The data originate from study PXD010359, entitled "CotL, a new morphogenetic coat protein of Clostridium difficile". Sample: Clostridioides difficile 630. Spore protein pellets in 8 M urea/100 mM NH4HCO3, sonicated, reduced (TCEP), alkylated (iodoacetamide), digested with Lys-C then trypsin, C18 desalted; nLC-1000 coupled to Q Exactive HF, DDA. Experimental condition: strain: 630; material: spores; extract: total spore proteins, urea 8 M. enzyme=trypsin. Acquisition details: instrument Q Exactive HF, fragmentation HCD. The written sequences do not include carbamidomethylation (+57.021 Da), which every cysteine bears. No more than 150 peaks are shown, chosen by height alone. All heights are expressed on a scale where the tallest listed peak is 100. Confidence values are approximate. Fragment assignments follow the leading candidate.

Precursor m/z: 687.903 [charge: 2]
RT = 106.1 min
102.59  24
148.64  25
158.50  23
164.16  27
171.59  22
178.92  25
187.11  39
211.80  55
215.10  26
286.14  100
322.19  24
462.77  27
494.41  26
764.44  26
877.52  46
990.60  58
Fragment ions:
187.11,a2
215.10,b2
286.14,b3
322.19,y2
764.44,y6
877.52,y7
990.60,y8
What it could be:
#1 DVAVILSLLEFR (99%)
Chemical formula: C64H107N15O18
Explained intensity: 56%
Bond coverage: 6 of 11
Order taken from the database: D1-V2, S7-E10, F11-R12